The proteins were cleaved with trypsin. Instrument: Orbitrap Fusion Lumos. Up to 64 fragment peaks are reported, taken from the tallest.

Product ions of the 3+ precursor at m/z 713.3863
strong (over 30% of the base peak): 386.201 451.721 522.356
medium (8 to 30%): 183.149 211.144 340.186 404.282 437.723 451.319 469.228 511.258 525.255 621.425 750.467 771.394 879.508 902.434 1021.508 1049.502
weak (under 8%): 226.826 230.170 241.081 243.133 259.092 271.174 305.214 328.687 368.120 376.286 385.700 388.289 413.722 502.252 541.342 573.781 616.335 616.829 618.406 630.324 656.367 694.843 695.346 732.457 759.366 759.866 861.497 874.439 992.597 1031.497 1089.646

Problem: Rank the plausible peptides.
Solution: {"[TMTpro]-VHDDMFPLEEVAK[TMTpro]": "confident, 99%"}

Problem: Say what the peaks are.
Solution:
ion	m/z
y1+	451.32
y2+	522.36
y3+	621.43
y4+	750.47
y5+	879.51
y6+	992.60
y7+	1089.65
b1+	404.28
b2+	541.34
b2++	271.17
b3+	656.37
b3++	328.69
b4+	771.39
b4++	386.20
b5+	902.43
b5++	451.72
b6+	1049.50
b6++	525.26
b7++	573.78
b8++	630.32
b9++	694.84
b10++	759.37
y4-H2O+	732.46
y5-H2O+	861.50
b6-H2O+	1031.50
a1+	376.29
a5+	874.44
a6+	1021.51
internal PL-CO	183.15
internal PL	211.14
internal EE-H2O	241.08
internal LE	243.13
internal EE	259.09
internal PLE	340.19
internal HDD	368.12
internal PLEE	469.23
intact tag	305.21
b9++ isotope	695.35
b10++ isotope	759.87

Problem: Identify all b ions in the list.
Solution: b1, b2, b3, b4, b5, b6, b7, b8, b9 and b10.

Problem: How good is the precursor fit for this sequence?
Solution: The error is -0.2 ppm relative to the theoretical m/z of 713.3864.

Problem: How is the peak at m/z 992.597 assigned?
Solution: m/z 992.597 is y6+: the last 6 residues (LEEVAK), charge 1+.

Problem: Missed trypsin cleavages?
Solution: Missed cleavages: none.